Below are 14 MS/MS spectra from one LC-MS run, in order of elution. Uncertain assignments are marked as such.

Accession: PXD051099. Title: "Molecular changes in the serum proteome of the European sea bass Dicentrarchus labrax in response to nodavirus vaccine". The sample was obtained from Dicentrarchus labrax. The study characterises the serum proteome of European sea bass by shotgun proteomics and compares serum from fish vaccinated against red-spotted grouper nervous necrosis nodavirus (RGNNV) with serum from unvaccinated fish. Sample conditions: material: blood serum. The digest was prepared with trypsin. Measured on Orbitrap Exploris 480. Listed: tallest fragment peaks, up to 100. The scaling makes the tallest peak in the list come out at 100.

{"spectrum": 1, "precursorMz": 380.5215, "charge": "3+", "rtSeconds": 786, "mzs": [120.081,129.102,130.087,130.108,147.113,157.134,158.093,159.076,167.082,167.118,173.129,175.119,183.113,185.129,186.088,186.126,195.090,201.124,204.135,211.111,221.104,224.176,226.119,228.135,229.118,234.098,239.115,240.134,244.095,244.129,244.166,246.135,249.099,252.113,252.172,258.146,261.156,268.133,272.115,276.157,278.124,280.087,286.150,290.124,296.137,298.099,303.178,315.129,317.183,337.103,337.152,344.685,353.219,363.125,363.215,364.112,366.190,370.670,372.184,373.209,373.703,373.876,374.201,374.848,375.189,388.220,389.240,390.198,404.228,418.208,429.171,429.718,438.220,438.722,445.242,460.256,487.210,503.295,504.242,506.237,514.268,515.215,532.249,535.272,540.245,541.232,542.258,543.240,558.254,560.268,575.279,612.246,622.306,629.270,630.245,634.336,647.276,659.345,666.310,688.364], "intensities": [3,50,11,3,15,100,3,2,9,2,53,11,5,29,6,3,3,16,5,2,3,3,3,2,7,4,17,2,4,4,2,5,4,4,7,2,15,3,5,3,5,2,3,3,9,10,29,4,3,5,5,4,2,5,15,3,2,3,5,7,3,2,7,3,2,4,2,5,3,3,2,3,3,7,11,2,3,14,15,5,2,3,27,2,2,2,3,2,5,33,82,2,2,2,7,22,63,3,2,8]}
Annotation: imm. F 120.081 | y1-H2O+ 129.102 | y1-NH3+ 130.087 | y1-H2O+ isotope 130.108 | y1+ 147.113 | b4-NH3++ 229.118 | y2-H2O+ 258.146 | y2+ 276.157 | y5-H2O++ 296.137 | prec-NH3+++ 374.848 | y9++ 506.237 | y6+ 666.310
Likeliest peptide: KC[+57.0215]GKGGEFEK
Confidence in the match: 30%
Also possible: none of these, probability 70%

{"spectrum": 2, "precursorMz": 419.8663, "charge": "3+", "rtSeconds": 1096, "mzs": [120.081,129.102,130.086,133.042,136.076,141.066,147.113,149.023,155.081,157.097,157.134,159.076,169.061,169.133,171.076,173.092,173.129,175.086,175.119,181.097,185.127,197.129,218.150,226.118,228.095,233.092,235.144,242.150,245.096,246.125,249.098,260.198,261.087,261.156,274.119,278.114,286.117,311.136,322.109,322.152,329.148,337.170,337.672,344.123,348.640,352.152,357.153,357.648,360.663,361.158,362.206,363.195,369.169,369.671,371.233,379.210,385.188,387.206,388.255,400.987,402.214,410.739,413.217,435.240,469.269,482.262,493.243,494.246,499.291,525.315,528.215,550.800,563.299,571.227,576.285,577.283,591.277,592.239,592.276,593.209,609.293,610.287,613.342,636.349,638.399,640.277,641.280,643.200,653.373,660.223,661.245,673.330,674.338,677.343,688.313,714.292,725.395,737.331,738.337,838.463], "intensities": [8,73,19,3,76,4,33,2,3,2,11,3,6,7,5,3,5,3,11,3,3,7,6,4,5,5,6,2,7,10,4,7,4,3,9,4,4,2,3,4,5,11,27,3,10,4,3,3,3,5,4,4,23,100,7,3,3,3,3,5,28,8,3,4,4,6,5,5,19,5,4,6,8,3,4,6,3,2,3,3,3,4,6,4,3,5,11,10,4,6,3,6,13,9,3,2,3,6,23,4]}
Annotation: nothing assigned
Likeliest peptide: none found

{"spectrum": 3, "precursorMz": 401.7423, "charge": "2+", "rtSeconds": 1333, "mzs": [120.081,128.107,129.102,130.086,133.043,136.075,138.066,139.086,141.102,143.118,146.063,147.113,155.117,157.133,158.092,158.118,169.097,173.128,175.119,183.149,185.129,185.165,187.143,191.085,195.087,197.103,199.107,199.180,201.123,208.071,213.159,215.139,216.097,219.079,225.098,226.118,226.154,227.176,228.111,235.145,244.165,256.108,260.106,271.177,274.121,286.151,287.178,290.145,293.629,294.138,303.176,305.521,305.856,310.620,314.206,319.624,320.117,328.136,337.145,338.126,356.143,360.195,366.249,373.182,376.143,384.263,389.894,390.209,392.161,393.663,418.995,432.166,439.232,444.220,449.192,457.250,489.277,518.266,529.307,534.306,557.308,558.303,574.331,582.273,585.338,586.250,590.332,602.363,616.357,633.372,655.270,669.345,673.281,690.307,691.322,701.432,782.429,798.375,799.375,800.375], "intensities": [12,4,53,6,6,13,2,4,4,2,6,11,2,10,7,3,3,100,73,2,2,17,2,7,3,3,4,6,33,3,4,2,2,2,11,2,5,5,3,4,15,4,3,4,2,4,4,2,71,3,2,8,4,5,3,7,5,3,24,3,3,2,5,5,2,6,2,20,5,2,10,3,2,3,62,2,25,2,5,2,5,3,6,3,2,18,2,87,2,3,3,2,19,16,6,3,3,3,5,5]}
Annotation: y1-NH3+ 158.092 | a2+ 173.128 | y1+ 175.119 | b2+ 201.123 | y2-NH3+ 286.151 | y2+ 303.176 | b3+ 314.206 | y3-NH3+ 373.182 | y3+ 390.209 | y4+ 489.277 | y5-NH3+ 585.338 | y5+ 602.363 | y6+ 701.432
Likeliest peptide: TVLVSQR
Confidence in the match: 90%
Also possible: none close

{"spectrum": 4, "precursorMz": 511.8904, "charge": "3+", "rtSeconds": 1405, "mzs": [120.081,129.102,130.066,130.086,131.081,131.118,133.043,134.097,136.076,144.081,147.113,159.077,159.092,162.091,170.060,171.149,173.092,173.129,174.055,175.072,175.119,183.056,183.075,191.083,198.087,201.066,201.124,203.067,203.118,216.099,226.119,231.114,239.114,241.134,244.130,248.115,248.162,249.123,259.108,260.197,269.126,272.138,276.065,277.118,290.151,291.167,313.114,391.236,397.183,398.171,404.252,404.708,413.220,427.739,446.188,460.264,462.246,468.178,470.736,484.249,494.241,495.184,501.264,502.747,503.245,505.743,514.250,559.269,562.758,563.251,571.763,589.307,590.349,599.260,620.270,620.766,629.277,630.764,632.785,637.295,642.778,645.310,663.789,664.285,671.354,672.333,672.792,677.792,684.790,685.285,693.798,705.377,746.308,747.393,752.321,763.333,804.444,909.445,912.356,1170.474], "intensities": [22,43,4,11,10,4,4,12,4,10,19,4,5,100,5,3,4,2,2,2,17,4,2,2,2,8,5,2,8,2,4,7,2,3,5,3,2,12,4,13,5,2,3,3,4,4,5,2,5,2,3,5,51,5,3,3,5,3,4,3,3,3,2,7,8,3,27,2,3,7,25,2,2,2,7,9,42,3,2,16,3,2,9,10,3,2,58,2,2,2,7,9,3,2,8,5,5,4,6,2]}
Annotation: nothing assigned
Likeliest peptide: no peptide assigned

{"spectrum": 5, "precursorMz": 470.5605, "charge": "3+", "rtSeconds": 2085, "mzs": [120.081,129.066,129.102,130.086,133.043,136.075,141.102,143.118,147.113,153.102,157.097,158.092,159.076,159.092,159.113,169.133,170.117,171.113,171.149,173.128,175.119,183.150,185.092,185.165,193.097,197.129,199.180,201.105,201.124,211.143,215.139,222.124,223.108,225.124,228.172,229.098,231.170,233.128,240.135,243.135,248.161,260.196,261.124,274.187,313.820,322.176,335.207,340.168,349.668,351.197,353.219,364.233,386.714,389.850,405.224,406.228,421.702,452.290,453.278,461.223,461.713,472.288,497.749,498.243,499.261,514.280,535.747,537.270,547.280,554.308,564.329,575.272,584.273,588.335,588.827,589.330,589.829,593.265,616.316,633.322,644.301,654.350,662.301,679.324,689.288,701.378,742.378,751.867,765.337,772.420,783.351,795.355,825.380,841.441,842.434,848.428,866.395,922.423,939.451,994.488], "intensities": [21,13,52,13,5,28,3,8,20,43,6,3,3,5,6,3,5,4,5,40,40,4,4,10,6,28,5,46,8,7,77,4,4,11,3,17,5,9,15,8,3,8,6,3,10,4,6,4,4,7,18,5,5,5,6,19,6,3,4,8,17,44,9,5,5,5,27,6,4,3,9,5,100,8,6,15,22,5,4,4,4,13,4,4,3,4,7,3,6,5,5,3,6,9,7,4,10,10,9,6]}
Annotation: imm. C(cam) 133.043 | imm. Y 136.075 | y1-NH3+ 158.092 | y1+ 175.119 | a2+ 215.139 | b2-H2O+ 225.124 | b2+ 243.135 | b3-H2O+ 322.176 | y5++ 340.168 | y9+++ 389.850 | y6++ 421.702 | y7-H2O++ 461.223 | y7-NH3++ 461.713 | y8++ 535.747 | y4-NH3+ 575.272 | y9++ 584.273 | y5-NH3+ 662.301 | y5+ 679.324 | int(PYSC[+57.0215]TR) 765.337 | y6-NH3+ 825.380 | y7-NH3+ 922.423 | y7+ 939.451
Likeliest peptide: EIPMPYSC[+57.0215]TRR
Confidence in the match: 95%
Also possible: none close

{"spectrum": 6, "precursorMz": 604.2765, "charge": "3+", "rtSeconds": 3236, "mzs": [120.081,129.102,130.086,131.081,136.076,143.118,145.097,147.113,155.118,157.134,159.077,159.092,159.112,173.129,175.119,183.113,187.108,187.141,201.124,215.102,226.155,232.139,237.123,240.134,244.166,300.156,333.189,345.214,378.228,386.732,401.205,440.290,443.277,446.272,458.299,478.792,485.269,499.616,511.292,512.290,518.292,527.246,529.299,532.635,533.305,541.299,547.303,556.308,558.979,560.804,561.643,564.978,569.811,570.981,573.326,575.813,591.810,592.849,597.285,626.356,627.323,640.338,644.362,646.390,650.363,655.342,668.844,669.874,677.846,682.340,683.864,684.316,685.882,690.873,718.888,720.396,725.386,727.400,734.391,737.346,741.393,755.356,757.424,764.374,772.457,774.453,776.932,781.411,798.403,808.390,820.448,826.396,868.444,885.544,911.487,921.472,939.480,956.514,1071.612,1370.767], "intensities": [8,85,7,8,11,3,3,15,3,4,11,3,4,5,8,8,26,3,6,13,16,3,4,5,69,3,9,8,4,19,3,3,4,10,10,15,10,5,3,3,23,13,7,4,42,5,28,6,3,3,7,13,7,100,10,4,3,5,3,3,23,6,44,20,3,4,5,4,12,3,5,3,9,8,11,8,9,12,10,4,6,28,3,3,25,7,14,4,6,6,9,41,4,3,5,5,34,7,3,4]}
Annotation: nothing assigned
Likeliest peptide: unknown

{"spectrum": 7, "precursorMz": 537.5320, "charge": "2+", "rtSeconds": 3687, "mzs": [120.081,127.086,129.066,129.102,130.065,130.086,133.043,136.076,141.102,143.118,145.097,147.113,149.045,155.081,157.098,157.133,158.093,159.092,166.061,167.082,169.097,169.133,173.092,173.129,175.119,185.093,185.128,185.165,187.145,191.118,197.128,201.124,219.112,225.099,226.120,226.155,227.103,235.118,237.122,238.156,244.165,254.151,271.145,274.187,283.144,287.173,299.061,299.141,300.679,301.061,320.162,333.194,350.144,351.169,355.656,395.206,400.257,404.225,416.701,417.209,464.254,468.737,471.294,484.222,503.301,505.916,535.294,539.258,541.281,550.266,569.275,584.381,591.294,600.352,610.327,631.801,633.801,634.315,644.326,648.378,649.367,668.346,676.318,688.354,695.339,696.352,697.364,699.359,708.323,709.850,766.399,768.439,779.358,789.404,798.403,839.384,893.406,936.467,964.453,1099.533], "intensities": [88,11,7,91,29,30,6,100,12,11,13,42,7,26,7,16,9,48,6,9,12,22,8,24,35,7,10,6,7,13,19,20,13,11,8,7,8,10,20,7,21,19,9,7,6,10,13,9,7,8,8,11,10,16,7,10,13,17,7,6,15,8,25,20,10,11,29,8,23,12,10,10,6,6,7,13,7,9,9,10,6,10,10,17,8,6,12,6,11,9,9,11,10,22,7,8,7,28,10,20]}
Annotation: nothing assigned
Likeliest peptide: no reliable match

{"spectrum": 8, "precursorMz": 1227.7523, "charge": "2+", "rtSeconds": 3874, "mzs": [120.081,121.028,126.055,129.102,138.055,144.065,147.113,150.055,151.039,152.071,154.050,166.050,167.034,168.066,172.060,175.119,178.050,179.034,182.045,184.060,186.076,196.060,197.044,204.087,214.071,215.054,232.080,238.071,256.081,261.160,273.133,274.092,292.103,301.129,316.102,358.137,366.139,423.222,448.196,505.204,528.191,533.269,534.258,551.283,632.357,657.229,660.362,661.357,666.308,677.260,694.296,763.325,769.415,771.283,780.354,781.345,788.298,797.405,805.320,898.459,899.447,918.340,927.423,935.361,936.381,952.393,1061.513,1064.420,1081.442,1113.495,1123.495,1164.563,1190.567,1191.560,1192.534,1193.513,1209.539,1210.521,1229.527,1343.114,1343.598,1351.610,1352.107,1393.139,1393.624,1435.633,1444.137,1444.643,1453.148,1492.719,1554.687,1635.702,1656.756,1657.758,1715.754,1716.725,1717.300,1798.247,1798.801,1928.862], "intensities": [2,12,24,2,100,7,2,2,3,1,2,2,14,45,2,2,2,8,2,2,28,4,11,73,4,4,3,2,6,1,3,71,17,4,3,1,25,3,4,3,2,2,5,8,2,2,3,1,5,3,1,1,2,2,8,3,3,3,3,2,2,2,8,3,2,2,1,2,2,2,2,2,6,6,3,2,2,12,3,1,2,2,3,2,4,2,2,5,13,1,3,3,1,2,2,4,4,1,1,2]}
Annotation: nothing assigned
Likeliest peptide: no peptide assigned

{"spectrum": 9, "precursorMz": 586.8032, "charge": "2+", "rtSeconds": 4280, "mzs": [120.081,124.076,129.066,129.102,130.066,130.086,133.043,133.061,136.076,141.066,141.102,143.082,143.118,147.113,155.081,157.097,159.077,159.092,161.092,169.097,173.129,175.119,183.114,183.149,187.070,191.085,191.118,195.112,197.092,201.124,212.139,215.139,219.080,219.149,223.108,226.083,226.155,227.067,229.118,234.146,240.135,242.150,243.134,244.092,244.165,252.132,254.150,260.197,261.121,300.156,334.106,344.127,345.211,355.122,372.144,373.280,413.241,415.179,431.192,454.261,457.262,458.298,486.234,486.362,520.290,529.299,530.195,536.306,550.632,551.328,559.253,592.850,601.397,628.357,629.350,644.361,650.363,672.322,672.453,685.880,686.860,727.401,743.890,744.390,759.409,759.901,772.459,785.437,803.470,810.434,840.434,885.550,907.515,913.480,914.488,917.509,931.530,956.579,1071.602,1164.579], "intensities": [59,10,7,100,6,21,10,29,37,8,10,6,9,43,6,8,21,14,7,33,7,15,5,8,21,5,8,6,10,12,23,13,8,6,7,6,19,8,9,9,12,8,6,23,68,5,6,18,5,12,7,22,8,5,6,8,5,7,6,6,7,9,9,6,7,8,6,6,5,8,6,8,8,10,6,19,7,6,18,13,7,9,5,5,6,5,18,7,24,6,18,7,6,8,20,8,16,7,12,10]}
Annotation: y1-H2O+ 129.102 | y1-NH3+ 130.086 | a2+ 143.118 | y1+ 147.113 | y2-H2O+ 226.155 | y2+ 244.165 | b3-CH4SO+ 254.150 | y3+ 345.211 | y4+ 458.298 | y7+ 727.401
Likeliest peptide: LGM[+15.9949]QGPDLTPK
Confidence in the match: 75%
Also possible: none of these, probability 25%

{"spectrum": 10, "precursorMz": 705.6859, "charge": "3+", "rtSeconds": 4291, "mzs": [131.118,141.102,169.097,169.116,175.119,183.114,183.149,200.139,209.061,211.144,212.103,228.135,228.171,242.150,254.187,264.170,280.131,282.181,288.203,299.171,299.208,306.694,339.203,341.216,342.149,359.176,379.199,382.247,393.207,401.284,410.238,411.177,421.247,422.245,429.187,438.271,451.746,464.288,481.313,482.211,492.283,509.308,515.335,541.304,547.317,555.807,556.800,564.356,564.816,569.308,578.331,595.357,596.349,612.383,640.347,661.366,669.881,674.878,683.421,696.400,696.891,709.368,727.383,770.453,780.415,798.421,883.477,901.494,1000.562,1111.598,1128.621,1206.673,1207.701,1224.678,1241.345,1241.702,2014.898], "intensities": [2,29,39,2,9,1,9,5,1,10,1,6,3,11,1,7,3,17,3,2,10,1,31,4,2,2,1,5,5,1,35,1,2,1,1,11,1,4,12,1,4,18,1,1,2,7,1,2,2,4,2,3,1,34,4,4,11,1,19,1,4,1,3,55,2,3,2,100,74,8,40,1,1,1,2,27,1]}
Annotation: nothing assigned
Likeliest peptide: unknown

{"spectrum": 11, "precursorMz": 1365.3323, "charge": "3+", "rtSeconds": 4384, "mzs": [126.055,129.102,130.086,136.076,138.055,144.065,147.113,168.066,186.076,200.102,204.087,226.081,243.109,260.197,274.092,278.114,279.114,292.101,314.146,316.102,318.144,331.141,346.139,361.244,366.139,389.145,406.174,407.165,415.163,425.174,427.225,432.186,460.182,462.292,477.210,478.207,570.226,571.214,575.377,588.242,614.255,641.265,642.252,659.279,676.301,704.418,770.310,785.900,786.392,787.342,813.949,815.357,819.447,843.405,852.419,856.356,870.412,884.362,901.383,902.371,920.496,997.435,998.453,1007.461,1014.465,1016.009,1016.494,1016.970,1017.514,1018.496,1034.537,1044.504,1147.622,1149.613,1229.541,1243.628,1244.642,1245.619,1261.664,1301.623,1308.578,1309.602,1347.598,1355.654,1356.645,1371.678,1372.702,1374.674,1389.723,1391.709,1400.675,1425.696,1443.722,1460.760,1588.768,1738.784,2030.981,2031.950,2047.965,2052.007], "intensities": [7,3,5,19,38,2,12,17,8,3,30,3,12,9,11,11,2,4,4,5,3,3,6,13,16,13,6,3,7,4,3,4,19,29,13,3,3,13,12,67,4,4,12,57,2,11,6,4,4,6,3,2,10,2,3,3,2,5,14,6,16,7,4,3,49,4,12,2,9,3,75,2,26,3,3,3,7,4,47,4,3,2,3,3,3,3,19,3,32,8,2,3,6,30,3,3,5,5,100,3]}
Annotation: nothing assigned
Likeliest peptide: unassigned

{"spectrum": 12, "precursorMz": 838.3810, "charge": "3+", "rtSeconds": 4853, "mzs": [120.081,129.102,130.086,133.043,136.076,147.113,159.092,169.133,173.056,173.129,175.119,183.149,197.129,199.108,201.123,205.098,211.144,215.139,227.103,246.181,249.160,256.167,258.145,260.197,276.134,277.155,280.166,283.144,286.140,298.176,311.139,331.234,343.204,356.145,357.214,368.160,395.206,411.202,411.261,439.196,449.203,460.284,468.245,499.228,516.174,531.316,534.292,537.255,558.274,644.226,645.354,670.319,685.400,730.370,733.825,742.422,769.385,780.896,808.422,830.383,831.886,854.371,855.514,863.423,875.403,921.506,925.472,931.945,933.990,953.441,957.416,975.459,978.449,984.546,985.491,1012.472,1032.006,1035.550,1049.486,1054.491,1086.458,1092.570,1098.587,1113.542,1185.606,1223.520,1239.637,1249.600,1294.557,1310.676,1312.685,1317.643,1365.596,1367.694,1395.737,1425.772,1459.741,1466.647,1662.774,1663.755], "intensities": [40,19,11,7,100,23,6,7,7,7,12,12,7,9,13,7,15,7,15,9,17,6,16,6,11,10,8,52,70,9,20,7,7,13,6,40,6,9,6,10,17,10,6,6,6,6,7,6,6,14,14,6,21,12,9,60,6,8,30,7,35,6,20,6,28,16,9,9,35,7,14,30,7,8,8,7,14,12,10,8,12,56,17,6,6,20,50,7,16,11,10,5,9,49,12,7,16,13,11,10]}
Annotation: nothing assigned
Likeliest peptide: no peptide assigned
Several fragments fit a peptide of similar m/z: DGLYLSLSPVTAAHEGEYAC[+57.0215]MVK (3+, m/z 837.73): y1+ 147.113 | b2+ 173.056 | y2+ 246.181 | b3+ 286.140 | b4+ 449.203 | y4+ 537.255 | y8+ 957.416 | y9+ 1086.458 | y10+ 1223.520 | y11+ 1294.557 | y12+ 1365.596 | y13+ 1466.647

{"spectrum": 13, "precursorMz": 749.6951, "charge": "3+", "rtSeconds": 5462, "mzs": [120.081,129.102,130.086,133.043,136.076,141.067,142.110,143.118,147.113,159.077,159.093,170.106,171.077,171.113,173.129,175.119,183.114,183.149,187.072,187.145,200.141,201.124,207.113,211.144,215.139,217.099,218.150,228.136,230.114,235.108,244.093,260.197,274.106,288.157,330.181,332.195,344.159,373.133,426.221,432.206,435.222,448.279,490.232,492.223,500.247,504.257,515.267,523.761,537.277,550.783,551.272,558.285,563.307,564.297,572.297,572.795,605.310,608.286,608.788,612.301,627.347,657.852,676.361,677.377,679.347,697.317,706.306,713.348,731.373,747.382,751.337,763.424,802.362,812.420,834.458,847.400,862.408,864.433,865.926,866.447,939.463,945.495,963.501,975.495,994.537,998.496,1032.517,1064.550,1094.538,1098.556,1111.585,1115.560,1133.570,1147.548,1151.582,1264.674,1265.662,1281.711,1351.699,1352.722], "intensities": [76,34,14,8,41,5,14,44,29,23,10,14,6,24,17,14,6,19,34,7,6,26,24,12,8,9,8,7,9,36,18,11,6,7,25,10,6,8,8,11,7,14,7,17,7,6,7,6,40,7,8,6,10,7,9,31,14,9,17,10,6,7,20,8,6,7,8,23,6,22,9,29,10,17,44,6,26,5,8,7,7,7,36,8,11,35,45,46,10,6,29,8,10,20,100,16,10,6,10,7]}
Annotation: nothing assigned
Likeliest peptide: none found
Several fragments fit a peptide of similar m/z: FSISTEASLDSTLK (2+, m/z 749.88): y1+ 147.113 | b2+ 235.108 | y2+ 260.197 | b4+ 435.222 | y4+ 448.279 | y5+ 563.307 | y7+ 763.424 | y8+ 834.458 | y9+ 963.501 | y10+ 1064.550 | y11+ 1151.582 | y13+ 1351.699

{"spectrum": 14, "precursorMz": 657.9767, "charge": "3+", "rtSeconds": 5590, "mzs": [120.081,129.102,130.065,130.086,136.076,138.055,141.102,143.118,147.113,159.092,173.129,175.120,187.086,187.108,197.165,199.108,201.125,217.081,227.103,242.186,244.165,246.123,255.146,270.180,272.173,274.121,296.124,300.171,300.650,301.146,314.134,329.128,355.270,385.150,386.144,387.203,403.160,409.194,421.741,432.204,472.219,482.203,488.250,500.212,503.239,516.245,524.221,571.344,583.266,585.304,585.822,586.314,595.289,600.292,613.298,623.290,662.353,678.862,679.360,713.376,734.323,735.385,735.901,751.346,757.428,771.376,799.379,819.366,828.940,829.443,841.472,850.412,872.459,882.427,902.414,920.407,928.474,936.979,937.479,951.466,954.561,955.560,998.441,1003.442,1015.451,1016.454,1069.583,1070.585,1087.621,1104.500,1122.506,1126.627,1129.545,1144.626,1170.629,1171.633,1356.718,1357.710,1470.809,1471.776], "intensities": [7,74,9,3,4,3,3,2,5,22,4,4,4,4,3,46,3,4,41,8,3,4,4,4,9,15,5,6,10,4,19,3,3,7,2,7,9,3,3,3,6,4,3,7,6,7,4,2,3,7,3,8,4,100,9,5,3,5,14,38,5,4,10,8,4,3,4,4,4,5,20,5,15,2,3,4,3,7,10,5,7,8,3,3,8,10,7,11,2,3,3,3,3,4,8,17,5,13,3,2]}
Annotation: nothing assigned
Likeliest peptide: none found